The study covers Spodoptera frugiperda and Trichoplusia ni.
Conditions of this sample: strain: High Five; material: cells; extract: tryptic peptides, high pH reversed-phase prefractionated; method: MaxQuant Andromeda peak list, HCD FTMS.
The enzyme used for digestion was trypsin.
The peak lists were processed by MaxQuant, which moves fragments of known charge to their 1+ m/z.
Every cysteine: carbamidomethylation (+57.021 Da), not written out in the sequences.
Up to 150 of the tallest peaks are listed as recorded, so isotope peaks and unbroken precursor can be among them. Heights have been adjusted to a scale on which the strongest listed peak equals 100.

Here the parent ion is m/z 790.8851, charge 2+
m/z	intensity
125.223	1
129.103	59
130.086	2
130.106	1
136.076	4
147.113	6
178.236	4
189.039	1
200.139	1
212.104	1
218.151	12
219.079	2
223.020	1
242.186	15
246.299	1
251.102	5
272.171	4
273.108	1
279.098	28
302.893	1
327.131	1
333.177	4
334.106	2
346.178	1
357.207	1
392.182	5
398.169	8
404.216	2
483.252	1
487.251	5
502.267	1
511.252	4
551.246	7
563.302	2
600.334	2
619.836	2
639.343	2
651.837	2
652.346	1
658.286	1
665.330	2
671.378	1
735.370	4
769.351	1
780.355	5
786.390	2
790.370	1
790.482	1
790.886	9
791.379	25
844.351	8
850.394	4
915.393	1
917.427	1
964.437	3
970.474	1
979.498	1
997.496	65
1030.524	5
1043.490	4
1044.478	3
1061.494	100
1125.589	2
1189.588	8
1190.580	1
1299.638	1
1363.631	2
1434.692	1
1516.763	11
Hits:
1. YDLKPNDAIM(+15.99)ADAK (confident)
PTMs: oxidation on M10; Mass error: +0.3 ppm; Matched intensity: 82%; Backbone bonds with an ion: 12 of 13; Taxon: Trichoplusia ni; Precursor neutral mass: 1579.756 Da
Identified fragments: 147.113 y_1 +K, 218.151 y_2 +A, 333.177 y_3 +D, 404.216 y_4 +A, 551.246 y_5 +M(+15.99), 735.370 y_7 +AI, 850.394 y_8 +D, 964.437 y_9 +N, 1061.494 y_10 +P, 1189.588 y_11 +K, 651.837 y_12²⁺ +L, 279.098 b_2 +YD, 392.182 b_3 +L, 917.427 b_8, 1030.524 b_9 +I, 1363.631 b_12 +M(+15.99)AD, 129.103 y_1-H2O, 130.086 y_1-NH3, 200.139 y_2-H2O, 487.251 y_5-CH4SO, 600.334 y_6-CH4SO, 997.496 y_10-CH4SO, 1043.490 y_10-H2O, 1044.478 y_10-NH3, 1125.589 y_11-CH4SO, 619.836 y_12-CH4SO²⁺, 502.267 b_4-H2O, 251.102 a_2, 790.886 parent²⁺, 212.104 PN internal, 219.079 M(+15.99)A internal, 242.186 LK internal, 327.131 PND internal, 334.106 M(+15.99)AD internal, 398.169 PNDA internal, 511.252 PNDAI internal, 658.286 PNDAIM(+15.99) internal, 136.076 immonium Y, 130.106 y_1-H2O+i